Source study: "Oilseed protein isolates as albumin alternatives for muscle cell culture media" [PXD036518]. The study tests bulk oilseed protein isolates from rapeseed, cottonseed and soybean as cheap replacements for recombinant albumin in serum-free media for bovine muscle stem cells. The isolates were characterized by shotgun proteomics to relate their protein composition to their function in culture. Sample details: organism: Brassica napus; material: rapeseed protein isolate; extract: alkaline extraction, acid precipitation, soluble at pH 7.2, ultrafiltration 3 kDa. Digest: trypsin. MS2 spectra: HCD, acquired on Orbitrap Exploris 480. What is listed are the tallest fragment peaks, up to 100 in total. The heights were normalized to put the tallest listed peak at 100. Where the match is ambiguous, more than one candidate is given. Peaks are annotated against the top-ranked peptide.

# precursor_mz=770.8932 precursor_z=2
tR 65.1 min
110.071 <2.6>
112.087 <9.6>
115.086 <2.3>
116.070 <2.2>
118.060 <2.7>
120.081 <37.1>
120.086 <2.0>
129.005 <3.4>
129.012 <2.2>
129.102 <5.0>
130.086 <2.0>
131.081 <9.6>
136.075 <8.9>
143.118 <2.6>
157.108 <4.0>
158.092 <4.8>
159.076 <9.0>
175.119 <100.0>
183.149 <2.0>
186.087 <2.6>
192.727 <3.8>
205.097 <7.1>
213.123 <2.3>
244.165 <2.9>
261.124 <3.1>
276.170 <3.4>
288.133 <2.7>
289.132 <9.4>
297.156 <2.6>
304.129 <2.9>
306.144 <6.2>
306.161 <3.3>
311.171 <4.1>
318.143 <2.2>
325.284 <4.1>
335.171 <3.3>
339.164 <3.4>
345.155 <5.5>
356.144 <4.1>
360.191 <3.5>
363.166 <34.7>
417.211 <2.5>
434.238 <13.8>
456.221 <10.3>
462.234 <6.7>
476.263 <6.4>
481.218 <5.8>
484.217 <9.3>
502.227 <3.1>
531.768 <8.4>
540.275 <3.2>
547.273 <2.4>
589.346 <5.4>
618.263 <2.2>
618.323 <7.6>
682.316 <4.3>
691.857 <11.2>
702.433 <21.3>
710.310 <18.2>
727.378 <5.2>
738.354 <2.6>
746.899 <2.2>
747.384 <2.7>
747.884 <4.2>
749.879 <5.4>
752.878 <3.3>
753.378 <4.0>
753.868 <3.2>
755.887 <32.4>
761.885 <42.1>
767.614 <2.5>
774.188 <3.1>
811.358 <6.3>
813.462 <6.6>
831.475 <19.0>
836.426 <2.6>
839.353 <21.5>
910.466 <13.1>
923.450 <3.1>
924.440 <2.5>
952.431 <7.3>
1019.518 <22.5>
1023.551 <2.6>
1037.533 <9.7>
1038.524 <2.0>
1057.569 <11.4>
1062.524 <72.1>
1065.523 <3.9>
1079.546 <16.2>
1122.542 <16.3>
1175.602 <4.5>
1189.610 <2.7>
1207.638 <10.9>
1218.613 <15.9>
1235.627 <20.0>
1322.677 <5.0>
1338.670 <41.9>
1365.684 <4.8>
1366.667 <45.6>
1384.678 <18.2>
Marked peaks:
175.119 y1 +R
306.161 y2 +M
476.263 y4 +GL
589.346 y5 +I
702.433 y6 +I
831.475 y7 +E
1079.546 y9 +PE(na)
540.275 y9^2
618.323 y11^2 +GV
691.857 y12^2 +F
727.378 y13^2 +A
159.076 b2 +SA
306.144 b3 +F
363.166 b4 +G
462.234 b5 +V
710.310 b7 +PE(na)
839.353 b8 +E
952.431 b9 +I
1065.523 b10 +I
1122.542 b11 +G
1235.627 b12 +L
1366.667 b13 +M
157.108 y1-H2O
158.092 y1-NH3
289.132 y2-NH3
813.462 y7-H2O
1062.524 y9-NH3
531.768 y9-NH3^2
1218.613 y11-NH3
1365.684 y12-NH3
288.133 b3-H2O
345.155 b4-H2O
131.081 a2
335.171 a4
434.238 a5
682.316 a7
811.358 a8
924.440 a9
1207.638 a12
1338.670 a13
761.885 p-H2O^2
205.097 int. FG
112.087 Imm-R-NH3
120.081 Imm-F
Possible identities:
1) SAFGVPEEIIGLMR plus a sodium ion in place of a proton (+21.982 Da), site not determined (confidence 0.90)
Observed mass: 1539.772 Da